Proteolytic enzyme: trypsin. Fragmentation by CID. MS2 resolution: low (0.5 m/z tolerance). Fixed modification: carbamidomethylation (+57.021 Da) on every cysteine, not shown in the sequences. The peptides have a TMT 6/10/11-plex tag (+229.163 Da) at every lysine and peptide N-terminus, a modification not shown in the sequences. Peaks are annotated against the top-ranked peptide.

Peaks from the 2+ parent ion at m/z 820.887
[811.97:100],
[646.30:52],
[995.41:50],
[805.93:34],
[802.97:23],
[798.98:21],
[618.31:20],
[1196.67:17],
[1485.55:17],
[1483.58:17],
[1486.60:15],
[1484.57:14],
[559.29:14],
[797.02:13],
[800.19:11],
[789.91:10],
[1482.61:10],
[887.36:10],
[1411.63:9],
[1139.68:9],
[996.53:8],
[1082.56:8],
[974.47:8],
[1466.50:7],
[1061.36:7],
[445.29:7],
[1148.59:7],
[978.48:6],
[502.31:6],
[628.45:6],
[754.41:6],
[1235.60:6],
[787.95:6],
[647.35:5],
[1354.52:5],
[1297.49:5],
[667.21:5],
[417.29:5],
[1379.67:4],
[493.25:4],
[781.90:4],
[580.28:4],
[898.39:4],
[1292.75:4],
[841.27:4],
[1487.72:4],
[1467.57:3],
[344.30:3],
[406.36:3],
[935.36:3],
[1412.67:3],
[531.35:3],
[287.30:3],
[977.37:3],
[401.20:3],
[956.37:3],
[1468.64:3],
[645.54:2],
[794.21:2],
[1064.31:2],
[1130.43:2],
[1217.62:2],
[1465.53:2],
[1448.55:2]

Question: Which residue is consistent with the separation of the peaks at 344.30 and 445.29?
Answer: A residue mass of 101.05, that of threonine (T), matches the observed gap of 100.99.

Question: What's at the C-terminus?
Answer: R, arginine.

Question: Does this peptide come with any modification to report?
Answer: None.

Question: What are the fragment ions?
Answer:
- 406.36: y4
- 493.25: y5
- 580.28: y6
- 667.21: y7
- 754.41: y8
- 841.27: y9
- 898.39: y10
- 995.41: y11
- 1082.56: y12
- 1139.68: y13
- 1196.67: y14
- 1297.49: y15
- 1354.52: y16
- 287.30: b1
- 344.30: b2
- 445.29: b3
- 502.31: b4
- 559.29: b5
- 646.30: b6
- 887.36: b9
- 974.47: b10
- 1061.36: b11
- 1148.59: b12
- 1235.60: b13
- 1292.75: b14
- 1379.67: b15
- 1466.50: b16
- 977.37: y11-18
- 978.48: y11-17
- 1064.31: y12-18
- 628.45: b6-18
- 956.37: b10-18
- 1130.43: b12-18
- 1217.62: b13-18
- 1448.55: b16-18
- 417.29: a3
- 531.35: a5
- 618.31: a6
- 811.97: prec-18^2
- 647.35: b6 13C
- 996.53: y11 13C
- 1467.57: b16 13C

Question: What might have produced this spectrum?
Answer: {"GGTGGSPGSSSSSGSSR": 0.99}